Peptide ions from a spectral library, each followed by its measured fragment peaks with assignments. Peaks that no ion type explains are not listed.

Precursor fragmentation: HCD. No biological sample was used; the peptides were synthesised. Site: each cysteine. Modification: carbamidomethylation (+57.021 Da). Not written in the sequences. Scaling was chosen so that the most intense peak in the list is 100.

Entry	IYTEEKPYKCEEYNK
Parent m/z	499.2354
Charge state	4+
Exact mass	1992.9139
#peak_mz  I(rel) [%]  label
129.102  21  y1-H2O
130.086  3  y1-NH3
136.076  48  Y immonium
147.113  4  y1
203.103  8  int TE-CO
231.098  9  int TE
237.123  12  int YT-CO
249.160  39  a2
261.156  3  y2
265.118  9  int YT
277.154  10  b2
360.141  4  int TEE
389.219  2  int KPY
410.853  3  y9 3+
421.669  4  y6 2+
424.220  3  y3
485.720  3  y7 2+
494.733  8  p-H2O 4+
494.985  7  p-NH3 4+
523.206  2  int YTEE
539.581  2  y12 3+
539.915  3  y12 3+ iso1
553.262  4  y4
573.263  100  y13 3+
607.265  4  y9-NH3 2+
615.776  27  y9 2+
627.617  89  y14 3+
679.825  9  y10 2+
682.301  3  y5
735.343  6  y11-H2O 2+
735.834  3  y11-NH3 2+
744.344  22  y11 2+
799.861  9  y12-H2O 2+
808.867  33  y12 2+
842.334  9  y6
850.878  3  y13-NH3 2+
859.389  24  y13 2+
970.422  3  y7
1230.541  5  y9
$$$$
Probability: 99%

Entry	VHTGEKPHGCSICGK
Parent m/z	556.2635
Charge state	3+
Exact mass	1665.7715
#peak_mz  I(rel) [%]  label
110.071  21  H immonium
129.102  33  y1-H2O
130.085  6  y1-NH3
133.042  4  C(cam) immonium
147.112  7  y1
186.123  4  y2-H2O
204.134  13  y2
209.139  15  a2
237.134  77  b2
239.111  9  int HT
288.117  7  int TGE
338.178  7  b3
364.165  19  y3
434.724  4  b8-H2O 2+
459.697  7  y8 2+
499.217  4  y9-H2O 2+
506.232  4  b5-H2O
508.225  10  y9 2+
523.240  48  y14 3+
550.261  46  p-H2O 3+
564.273  4  y5
572.268  10  y10 2+
665.306  23  y12 2+
706.824  13  y13-H2O 2+
715.828  100  y13 2+
724.316  5  y6
775.348  5  y14-H2O 2+
781.325  22  y7
918.385  9  y8
1015.446  33  y9
$$$$
Probability: 99%